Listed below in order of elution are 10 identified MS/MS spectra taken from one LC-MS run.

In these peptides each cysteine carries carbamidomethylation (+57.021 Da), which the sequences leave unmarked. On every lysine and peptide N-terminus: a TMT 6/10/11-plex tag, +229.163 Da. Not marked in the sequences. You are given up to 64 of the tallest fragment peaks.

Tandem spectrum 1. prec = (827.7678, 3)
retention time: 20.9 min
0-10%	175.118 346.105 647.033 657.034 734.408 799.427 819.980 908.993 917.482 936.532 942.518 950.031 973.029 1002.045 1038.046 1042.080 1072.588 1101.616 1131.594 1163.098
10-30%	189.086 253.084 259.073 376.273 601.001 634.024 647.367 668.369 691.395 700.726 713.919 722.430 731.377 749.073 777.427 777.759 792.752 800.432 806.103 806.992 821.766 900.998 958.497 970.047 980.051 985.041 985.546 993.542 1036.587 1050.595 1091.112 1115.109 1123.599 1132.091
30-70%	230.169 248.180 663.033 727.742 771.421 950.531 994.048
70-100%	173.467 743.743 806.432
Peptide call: IIREEESKPMEVSIEM[Oxidation]S
Est. probability: 90%
Other candidates: none close
Peak labels: y(2)-CH4SO (189.086); cleaved tag (230.169); y(2) (253.084); b(8)-NH3 2+ (713.919); b(8) 2+ (722.430); precursor-CH4SO 3+ (806.432); precursor-H2O 3+ (821.766); b(11) 2+ (900.998); b(12) 2+ (950.531); b(13)-H2O 2+ (985.041); b(13)-H2O 2+ 13C (985.546); b(13) 2+ (994.048); b(14)-NH3 2+ (1042.080); b(14) 2+ (1050.595); b(15) 2+ (1115.109)

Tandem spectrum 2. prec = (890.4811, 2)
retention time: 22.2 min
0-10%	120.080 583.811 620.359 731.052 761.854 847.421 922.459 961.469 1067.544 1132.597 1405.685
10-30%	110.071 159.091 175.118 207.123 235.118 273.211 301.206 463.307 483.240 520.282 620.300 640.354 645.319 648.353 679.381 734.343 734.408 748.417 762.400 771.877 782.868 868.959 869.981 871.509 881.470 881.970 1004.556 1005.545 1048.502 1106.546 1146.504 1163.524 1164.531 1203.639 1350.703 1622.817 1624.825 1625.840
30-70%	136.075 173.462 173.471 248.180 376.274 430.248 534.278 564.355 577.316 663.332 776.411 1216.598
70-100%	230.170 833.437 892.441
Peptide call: AEFAQDPLDTSK
Est. probability: 99%
Other candidates: none close
Peak labels: imm(F) (120.080); cleaved tag (230.170); a(1) (273.211); b(1) (301.206); y(1) (376.274); b(2) (430.248); y(2) (463.307); y(3) (564.355); b(3) (577.316); a(4) (620.359); b(4) (648.353); y(4) (679.381); a(5) (748.417); b(5) (776.411); y(6)-H2O (871.509); precursor-H2O 2+ (881.470); precursor-NH3 2+ (881.970); y(8) (1132.597); y(9) (1203.639); b(9) (1216.598); y(10) (1350.703)

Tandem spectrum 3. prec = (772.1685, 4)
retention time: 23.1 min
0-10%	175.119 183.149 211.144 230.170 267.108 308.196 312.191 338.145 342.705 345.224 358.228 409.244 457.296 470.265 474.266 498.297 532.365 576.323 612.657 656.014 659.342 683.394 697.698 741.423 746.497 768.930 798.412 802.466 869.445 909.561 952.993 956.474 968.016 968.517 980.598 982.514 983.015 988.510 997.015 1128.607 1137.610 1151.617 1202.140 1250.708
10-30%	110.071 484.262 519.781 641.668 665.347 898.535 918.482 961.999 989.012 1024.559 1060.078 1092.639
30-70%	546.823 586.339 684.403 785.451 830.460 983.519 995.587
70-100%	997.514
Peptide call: QVEPFHALQTRPSDSAPPITPLEVAR
Est. probability: 99%
Other candidates: none close
Peak labels: imm(H) (110.071); y(1) (175.119); int(PI-CO) (183.149); int(PI) (211.144); cleaved tag (230.170); int(PPI) (308.196); int(PIT) (312.191); y(6) 2+ (342.705); y(3) (345.224); b(1) (358.228); int(PPIT) (409.244); b(2) (457.296); y(4) (474.266); b(6) 2+ (484.262); y(9) 2+ (498.297); b(7) 2+ (519.781); y(10) 2+ (546.823); b(8) 2+ (576.323); b(3) (586.339); b(14) 3+ (612.657); b(15) 3+ (641.668); b(16) 3+ (665.347); b(4) (683.394); y(6) (684.403); b(17) 3+ (697.698); b(11) 2+ (768.930); y(7) (785.451); a(5) (802.466); b(5) (830.460); y(8) (898.535); b(14) 2+ (918.482); b(15)-H2O 2+ (952.993); b(15) 2+ (961.999); y(18) 2+ (968.016); y(18) 2+ 13C (968.517); b(16)-H2O 2+ (988.510); b(16)-NH3 2+ (989.012); y(9) (995.587); b(16) 2+ (997.514); y(19) 2+ (1024.559); y(20) 2+ (1060.078); y(10) (1092.639); y(21) 2+ (1128.607); y(22) 2+ (1202.140); y(12) (1250.708)

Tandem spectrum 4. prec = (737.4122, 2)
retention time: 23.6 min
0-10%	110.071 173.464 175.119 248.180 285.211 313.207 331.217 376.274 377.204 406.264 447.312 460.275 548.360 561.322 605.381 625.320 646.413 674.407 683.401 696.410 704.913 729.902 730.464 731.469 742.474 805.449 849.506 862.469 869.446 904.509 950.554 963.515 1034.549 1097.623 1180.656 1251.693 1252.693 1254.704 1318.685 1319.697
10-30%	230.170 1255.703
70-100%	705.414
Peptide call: M[Oxidation]FTIMGTAK
Est. probability: 90%
Other candidates: none close
Peak labels: cleaved tag (230.170); y(1) (376.274); b(1) (377.204); y(2) (447.312); b(2)-CH4SO (460.275); y(3) (548.360); b(3)-CH4SO (561.322); y(4) (605.381); b(3) (625.320); b(4)-CH4SO (674.407); precursor-CH4SO 2+ (705.414); b(5)-CH4SO (805.449); y(6) (849.506); b(6)-CH4SO (862.469); b(5) (869.446); y(7) (950.554); b(7)-CH4SO (963.515); b(8)-CH4SO (1034.549); y(8) (1097.623)

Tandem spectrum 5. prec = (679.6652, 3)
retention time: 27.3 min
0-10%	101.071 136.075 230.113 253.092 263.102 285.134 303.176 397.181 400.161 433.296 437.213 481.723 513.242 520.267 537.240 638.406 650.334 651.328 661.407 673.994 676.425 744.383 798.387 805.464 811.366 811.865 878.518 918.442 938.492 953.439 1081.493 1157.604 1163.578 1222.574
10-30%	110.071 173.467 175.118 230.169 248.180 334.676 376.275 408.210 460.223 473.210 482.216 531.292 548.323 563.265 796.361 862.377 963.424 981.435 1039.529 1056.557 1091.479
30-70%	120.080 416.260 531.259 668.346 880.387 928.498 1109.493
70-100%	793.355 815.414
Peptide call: DDAFDSTQIFHDLQR
Est. probability: 99%
Other candidates: none close
Peak labels: imm(Q) (101.071); imm(H) (110.071); imm(F) (120.080); y(1) (175.118); int(TQ) (230.113); cleaved tag (230.169); int(HD) (253.092); int(FD) (263.102); int(FH) (285.134); y(2) (303.176); y(5) 2+ (334.676); int(FHD) (400.161); y(6) 2+ (408.210); y(3) (416.260); b(2) (460.223); int(IFHD) (513.242); y(8)-NH3 2+ (520.267); b(3) (531.259); y(4) (531.292); y(5)-H2O (650.334); y(5) (668.346); precursor-NH3 3+ (673.994); b(5) (793.355); y(6)-NH3 (798.387); b(12) 2+ (811.366); b(12) 2+ 13C (811.865); y(6) (815.414); b(6)-H2O (862.377); b(6) (880.387); y(7) (928.498); a(7) (953.439); b(7)-H2O (963.424); b(7) (981.435); y(8)-NH3 (1039.529); y(8) (1056.557); a(8) (1081.493); b(8)-H2O (1091.479); b(8) (1109.493); y(9) (1157.604); b(9) (1222.574)

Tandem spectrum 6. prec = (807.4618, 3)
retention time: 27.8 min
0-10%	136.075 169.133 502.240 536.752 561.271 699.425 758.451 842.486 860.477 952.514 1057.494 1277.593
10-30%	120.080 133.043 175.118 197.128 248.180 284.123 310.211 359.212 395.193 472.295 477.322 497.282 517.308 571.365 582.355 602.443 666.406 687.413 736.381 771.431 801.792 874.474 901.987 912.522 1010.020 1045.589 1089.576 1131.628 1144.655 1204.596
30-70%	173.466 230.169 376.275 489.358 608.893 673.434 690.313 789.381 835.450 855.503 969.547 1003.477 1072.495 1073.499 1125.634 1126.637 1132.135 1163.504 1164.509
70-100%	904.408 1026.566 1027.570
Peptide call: ELVQQFDDWKPVTK
Est. probability: 99%
Other candidates: none close
Peak labels: imm(F) (120.080); cleaved tag (230.169); b(1) (359.212); y(1) (376.275); b(2) (472.295); y(2) (477.322); b(3) (571.365); y(6) 2+ (608.893); y(7) 2+ (666.406); b(4) (699.425); precursor-NH3 3+ (801.792); b(10) 2+ (874.474); b(7) (1089.576); b(8) (1204.596)

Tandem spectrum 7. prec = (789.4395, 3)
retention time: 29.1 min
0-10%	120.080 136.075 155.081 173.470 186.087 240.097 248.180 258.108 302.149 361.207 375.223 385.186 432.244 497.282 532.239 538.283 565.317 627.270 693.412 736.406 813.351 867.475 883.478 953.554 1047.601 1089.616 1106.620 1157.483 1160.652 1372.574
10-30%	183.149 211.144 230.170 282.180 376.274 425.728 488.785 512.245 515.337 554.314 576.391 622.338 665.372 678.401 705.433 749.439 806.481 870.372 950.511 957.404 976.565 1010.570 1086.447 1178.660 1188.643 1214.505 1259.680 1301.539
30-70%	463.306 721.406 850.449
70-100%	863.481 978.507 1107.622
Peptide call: TSFGVEQPLAPGFTEISK
Est. probability: 99%
Other candidates: none close
Peak labels: imm(F) (120.080); int(PG) (155.081); int(PL-CO) (183.149); int(PL) (211.144); cleaved tag (230.170); int(EQ-H2O) (240.097); int(EQ) (258.108); int(PLA) (282.180); int(PGF) (302.149); y(1) (376.274); y(2) (463.306); int(PGFTE) (532.239); y(8) 2+ (554.314); b(3) (565.317); y(3) (576.391); b(4) (622.338); a(5) (693.412); y(4) (705.433); b(5) (721.406); y(5) (806.481); b(6) (850.449); a(7) (950.511); y(6) (953.554); b(7) (978.507); y(7) (1010.570); y(8)-H2O (1089.616); y(8) (1107.622); y(9)-H2O (1160.652); y(9) (1178.660); b(9) (1188.643); b(10) (1259.680)

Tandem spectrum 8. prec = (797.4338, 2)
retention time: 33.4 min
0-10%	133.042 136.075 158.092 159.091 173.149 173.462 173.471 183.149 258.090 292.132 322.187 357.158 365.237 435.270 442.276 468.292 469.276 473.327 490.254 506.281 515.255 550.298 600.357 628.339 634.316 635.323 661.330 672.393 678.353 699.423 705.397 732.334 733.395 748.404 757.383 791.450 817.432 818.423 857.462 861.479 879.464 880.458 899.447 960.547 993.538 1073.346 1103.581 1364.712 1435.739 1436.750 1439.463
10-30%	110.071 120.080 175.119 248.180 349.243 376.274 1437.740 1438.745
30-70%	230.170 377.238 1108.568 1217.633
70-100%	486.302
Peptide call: FPCVFLDPTLR
Est. probability: 99%
Other candidates: none close
Peak labels: imm(F) (120.080); imm(C(cam)) (133.042); y(1)-NH3 (158.092); y(1) (175.119); cleaved tag (230.170); int(PC) (258.090); a(1) (349.243); int(PCV) (357.158); b(1) (377.238); y(4)-H2O (468.292); y(4)-NH3 (469.276); y(4) (486.302); b(3) (634.316); a(4) (705.397); int(PCVFLD) (732.334); b(4) (733.395); y(7) (861.479); b(5) (880.458); y(8) (960.547); b(6) (993.538); b(7) (1108.568); y(10) (1217.633)

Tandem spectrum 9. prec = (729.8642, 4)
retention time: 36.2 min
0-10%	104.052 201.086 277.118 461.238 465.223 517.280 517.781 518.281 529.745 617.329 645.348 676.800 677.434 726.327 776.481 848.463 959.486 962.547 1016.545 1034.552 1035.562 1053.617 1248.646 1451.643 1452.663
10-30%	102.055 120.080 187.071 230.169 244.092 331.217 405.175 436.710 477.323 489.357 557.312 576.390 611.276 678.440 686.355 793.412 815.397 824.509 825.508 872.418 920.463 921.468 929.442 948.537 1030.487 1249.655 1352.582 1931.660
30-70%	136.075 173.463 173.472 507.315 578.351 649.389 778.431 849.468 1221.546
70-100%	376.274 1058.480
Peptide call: TPEEEGGEYMVFEQLVAEAAMK
Est. probability: 99%
Other candidates: none close
Peak labels: imm(E) (102.055); imm(M) (104.052); imm(F) (120.080); imm(Y) (136.075); int(EG) (187.071); int(AE) (201.086); cleaved tag (230.169); int(EGG) (244.092); int(FE) (277.118); b(1) (331.217); y(1) (376.274); int(FEQ) (405.175); y(2) (507.315); b(3) (557.312); y(3) (578.351); y(4) (649.389); b(4) (686.355); y(5) (778.431); b(5) (815.397); y(6) (849.468); b(6) (872.418); y(14)-NH3 2+ (921.468); b(7) (929.442); y(7) (948.537); a(8) (1030.487); b(8) (1058.480); b(9) (1221.546); b(10) (1352.582); b(11) (1451.643)

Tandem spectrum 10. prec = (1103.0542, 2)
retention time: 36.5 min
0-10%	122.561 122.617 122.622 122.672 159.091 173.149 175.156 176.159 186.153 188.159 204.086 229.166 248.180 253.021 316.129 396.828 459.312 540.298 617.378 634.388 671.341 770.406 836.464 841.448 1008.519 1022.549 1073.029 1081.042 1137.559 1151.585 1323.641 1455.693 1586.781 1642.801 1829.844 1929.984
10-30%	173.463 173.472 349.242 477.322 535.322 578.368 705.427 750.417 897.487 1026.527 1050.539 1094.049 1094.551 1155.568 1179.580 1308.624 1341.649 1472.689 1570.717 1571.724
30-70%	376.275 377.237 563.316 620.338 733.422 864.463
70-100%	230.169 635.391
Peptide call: FWGLMWEEFDGTTK
Est. probability: 99%
Other candidates: none close
Peak labels: imm(W) (159.091); cleaved tag (230.169); int(WE) (316.129); a(1) (349.242); y(1) (376.275); b(1) (377.237); y(2)-H2O (459.312); y(2) (477.322); a(2) (535.322); b(2) (563.316); y(3) (578.368); y(4)-H2O (617.378); b(3) (620.338); y(4) (635.391); a(4) (705.427); b(4) (733.422); y(5) (750.417); a(5) (836.464); b(5) (864.463); y(6) (897.487); y(7)-H2O (1008.519); a(6) (1022.549); y(7) (1026.527); b(6) (1050.539); precursor-H2O 2+ (1094.049); precursor-NH3 2+ (1094.551); y(8)-H2O (1137.559); a(7) (1151.585); y(8) (1155.568); b(7) (1179.580); b(8) (1308.624); y(9)-H2O (1323.641); y(9) (1341.649); b(9) (1455.693); y(10) (1472.689); b(10) (1570.717); b(10) 13C (1571.724); y(12) (1642.801); b(13) (1829.844)

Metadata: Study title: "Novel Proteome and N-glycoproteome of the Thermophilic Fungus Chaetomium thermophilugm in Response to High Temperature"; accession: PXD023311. Sample species: Thermochaetoides thermophila. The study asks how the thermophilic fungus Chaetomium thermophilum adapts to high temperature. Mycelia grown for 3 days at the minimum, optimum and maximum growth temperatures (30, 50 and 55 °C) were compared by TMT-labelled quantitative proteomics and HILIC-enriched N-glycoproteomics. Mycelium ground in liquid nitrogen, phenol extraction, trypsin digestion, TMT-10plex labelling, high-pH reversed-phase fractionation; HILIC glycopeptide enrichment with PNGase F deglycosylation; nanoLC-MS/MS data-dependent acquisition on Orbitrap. Digestion enzyme: trypsin. Precursors were fragmented using HCD; instrument: Q Exactive Plus.